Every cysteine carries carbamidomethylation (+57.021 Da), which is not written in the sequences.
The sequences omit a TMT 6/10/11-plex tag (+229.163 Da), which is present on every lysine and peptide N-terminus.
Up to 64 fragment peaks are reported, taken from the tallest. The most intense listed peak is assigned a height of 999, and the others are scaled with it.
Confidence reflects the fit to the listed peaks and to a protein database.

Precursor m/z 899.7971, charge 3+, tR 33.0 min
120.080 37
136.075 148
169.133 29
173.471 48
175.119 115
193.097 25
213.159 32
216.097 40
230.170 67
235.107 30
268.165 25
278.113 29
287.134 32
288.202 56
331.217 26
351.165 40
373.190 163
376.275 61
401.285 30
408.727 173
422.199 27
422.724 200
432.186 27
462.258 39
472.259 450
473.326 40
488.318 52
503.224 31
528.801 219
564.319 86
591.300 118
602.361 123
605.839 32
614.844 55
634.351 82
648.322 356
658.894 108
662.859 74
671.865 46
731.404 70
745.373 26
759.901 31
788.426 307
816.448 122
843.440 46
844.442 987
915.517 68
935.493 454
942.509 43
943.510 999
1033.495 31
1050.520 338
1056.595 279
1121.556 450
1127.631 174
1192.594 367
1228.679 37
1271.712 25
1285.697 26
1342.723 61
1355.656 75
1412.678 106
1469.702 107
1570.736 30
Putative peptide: TMEGPVVLATGGYAADFGENSLLR
Probability: 99%
Competing matches: -
PTMs: only the fixed ones | Calculated monoisotopic mass: 2696.3683 Da | Share of listed intensity explained: 75% | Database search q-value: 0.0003 | Source protein: fumarate reductase (NADH) (CTHT_0054940, G0SBV6) | Taxon: Chaetomium thermophilum | Stretches of unproven order: none
Assignments:
120.080  immonium F
136.075  immonium Y
175.119  y1+
213.159  internal VL
216.097  internal TGG
230.170  cleaved tag
235.107  internal YA
278.113  internal GGY
287.134  internal ATGG
288.202  y2+
331.217  b1+
401.285  y3+
462.258  b2+
488.318  y4+
591.300  b3+
602.361  y5+
648.322  b4+
731.404  y6+
745.373  b5+
788.426  y7+
816.448  a6+
844.442  b6+
915.517  a7+
935.493  y8+
943.510  b7+
1033.495  y9-NH3+
1050.520  y9+
1056.595  b8+
1121.556  y10+
1127.631  b9+
1192.594  y11+
1228.679  b10+
1285.697  b11+
1342.723  b12+
1355.656  y12+
1412.678  y13+
1469.702  y14+
1570.736  y15+

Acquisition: Taxonomy: Thermochaetoides thermophila. The sample: strain: CGMCC 3.17990; material: mycelium; medium: CCM medium; time: 3 days growth; temperature: 30, 50 and 55 °C mixed in one TMT set; fraction: 4. Proteolytic enzyme: trypsin. Precursors were fragmented using HCD; instrument: Q Exactive Plus.